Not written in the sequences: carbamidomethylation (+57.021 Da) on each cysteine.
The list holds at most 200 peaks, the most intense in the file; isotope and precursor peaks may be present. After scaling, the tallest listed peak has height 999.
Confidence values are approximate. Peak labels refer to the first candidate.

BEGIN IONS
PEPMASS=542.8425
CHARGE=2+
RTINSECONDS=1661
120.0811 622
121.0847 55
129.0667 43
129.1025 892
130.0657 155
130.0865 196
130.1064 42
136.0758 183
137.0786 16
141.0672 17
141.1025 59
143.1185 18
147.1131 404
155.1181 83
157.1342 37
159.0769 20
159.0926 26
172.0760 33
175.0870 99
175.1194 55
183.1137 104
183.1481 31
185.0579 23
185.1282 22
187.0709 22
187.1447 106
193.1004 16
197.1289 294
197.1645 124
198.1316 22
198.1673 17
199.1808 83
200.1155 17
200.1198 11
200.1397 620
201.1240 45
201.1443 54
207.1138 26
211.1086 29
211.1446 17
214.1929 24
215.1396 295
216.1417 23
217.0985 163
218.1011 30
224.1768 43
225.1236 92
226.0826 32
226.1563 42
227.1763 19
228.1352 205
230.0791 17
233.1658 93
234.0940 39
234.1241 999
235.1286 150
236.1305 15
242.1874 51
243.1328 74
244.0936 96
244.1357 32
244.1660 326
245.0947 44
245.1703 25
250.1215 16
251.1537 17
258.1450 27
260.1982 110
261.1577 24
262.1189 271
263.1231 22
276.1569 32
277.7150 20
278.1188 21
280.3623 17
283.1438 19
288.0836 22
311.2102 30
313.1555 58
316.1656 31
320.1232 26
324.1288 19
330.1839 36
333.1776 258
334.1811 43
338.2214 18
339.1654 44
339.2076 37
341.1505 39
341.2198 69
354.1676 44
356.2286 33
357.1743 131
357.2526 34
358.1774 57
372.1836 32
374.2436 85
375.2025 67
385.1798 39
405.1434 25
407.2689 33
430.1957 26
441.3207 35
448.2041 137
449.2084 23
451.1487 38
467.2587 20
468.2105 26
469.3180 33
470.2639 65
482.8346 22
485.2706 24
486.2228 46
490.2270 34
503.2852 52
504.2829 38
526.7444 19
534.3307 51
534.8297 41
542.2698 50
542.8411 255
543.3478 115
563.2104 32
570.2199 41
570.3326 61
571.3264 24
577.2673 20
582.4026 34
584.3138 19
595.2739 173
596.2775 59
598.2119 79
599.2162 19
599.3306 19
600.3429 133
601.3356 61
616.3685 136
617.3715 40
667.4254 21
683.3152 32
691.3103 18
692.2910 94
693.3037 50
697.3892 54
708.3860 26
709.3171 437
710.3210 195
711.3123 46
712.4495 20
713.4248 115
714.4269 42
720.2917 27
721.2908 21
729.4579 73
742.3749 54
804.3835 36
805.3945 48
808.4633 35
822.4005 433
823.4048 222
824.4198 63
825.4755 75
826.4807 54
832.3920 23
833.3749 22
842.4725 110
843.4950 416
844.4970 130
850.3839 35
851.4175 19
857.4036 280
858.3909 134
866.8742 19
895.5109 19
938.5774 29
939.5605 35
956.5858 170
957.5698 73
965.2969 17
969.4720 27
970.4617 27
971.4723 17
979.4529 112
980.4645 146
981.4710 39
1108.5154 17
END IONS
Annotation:
147.1131 → y1
260.1982 → y2
374.2436 → y3
503.2852 → y4
616.3685 → y5
729.4579 → y6
843.4950 → y7
956.5858 → y8
242.1874 → b2
356.2286 → b3
469.3180 → b4
582.4026 → b5
825.4755 → b7
938.5774 → b8
129.1025 → y1-H2O
130.0865 → y1-NH3
485.2706 → y4-H2O
939.5605 → y8-NH3
224.1768 → b2-H2O
338.2214 → b3-H2O
339.2076 → b3-NH3
226.1563 → b4-H2O++
808.4633 → b7-NH3
214.1929 → a2
441.3207 → a4
534.3307 → parent-NH3++
542.8411 → parent++
130.1064 → y1-H2O M+1
534.8297 → parent-NH3++ M+1
543.3478 → parent++ M+1
617.3715 → y5 M+1
826.4807 → b7 M+1
844.4970 → y7 M+1
Sequence: KINILENLK
Estimated probability: 99%
Alternatives: -
Modifications: none
Error: +4.8 ppm
Intensity explained: 24%
Bonds covered: 8 of 8
Order not shown by the fragments: none

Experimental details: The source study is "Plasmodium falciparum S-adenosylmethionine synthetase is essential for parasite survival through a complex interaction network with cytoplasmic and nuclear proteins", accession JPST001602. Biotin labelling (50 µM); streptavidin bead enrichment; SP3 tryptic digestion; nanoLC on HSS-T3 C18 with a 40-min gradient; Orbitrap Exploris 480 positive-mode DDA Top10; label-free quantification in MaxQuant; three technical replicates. The sample was digested using trypsin. MS2 fragmentation method: HCD.